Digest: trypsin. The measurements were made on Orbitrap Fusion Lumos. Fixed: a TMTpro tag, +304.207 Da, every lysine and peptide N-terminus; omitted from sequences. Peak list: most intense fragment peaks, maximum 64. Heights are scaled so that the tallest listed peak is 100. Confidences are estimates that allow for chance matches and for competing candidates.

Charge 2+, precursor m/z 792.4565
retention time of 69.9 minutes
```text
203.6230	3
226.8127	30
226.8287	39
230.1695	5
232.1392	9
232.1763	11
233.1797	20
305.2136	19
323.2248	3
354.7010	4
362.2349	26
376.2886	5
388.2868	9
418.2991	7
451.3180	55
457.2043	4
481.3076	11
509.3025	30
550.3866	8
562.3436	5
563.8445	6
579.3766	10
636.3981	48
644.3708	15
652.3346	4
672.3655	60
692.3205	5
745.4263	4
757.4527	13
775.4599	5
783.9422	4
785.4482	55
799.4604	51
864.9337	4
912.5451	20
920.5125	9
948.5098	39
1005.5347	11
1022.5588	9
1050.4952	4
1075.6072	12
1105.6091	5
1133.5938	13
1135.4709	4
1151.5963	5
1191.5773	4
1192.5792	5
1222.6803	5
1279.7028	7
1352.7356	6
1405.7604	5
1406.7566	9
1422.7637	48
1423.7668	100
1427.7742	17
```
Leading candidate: GFYLYGQK [confident]
Mods: only the fixed ones
Chemical formula: C64[13C]14H116N12[15N]4O18
Error: -1.3 ppm
Intensity explained: 55%
Cleavages seen: 7 of 7
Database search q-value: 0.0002
Measured neutral mass: 1582.898 Da
Residues whose order the peaks leave open: none
Peak assignments: 672.3655 (b3); 451.3180 (y1); 785.4482 (b4); 799.4604 (y4); 636.3981 (y3); 948.5098 (b5); 509.3025 (b2); 362.2349 (b1); 912.5451 (y5); 305.2136 (tag ion); 644.3708 (a3); 1133.5938 (b7); 757.4527 (a4); 1075.6072 (y6); 481.3076 (a2); 1005.5347 (b6); 579.3766 (y2); 920.5125 (a5); 1222.6803 (y7); 783.9422 (p-NH3++)